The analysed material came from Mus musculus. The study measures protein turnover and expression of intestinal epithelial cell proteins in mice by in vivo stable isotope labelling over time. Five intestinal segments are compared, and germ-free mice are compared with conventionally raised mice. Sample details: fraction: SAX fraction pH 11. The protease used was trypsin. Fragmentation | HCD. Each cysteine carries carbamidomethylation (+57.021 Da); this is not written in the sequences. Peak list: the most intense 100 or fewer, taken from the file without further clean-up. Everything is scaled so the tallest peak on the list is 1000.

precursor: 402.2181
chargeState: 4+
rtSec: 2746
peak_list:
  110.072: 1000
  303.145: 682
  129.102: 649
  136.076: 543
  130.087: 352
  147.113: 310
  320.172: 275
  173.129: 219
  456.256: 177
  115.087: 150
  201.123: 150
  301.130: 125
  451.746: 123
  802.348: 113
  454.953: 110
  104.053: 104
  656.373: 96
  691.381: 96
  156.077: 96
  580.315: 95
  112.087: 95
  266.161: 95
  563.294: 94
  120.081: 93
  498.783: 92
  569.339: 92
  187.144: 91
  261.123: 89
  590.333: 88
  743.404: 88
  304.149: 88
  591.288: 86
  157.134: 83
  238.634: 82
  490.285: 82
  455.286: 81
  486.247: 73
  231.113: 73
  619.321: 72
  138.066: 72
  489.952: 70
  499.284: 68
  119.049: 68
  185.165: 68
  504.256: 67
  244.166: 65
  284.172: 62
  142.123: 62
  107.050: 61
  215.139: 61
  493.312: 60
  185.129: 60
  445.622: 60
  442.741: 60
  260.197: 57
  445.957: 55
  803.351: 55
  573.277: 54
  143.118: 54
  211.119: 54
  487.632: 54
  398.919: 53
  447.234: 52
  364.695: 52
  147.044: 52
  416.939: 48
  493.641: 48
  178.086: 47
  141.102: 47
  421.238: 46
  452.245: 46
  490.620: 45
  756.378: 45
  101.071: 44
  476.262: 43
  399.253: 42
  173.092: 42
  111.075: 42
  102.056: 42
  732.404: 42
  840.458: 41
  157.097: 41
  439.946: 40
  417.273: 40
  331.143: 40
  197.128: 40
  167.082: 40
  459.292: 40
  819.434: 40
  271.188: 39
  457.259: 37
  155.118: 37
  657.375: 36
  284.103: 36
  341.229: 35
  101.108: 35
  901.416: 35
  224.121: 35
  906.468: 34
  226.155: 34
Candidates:
* YRPSSLARLDYHK, probability 0.99
PTMs: none
Precursor mass error: +0.6 ppm
Explained intensity: 53%
Bonds covered: 7 of 12
Source protein: Replication factor C subunit 3 (Rfc3, Q8R323)
Residues: 8-20
Observed mass: 1604.843 Da
Residues whose order the peaks leave open: Y1-R2, P3-S4, A7-D10
Interpreted peaks: 147.113 = y1, 284.172 = y2, 447.234 = y3, 224.121 = y3 2+, 451.746 = y7 2+, 320.172 = b2, 504.256 = b4, 591.288 = b5, 580.315 = b10 2+, 129.102 = y1-H2O, 130.087 = y1-NH3, 266.161 = y2-H2O, 442.741 = y7-H2O 2+, 303.145 = b2-NH3, 486.247 = b4-H2O, 573.277 = b5-H2O, 476.262 = a4, 563.294 = a5, 341.229 = internal-LAR, 456.256 = internal-ARLD, 101.108 = K immonium, 110.072 = H immonium, 112.087 = R-NH3 immonium, 136.076 = Y immonium, 111.075 = H immonium 13C, 304.149 = b2-NH3 13C, 452.245 = y7 2+ 13C, 457.259 = internal-ARLD 13C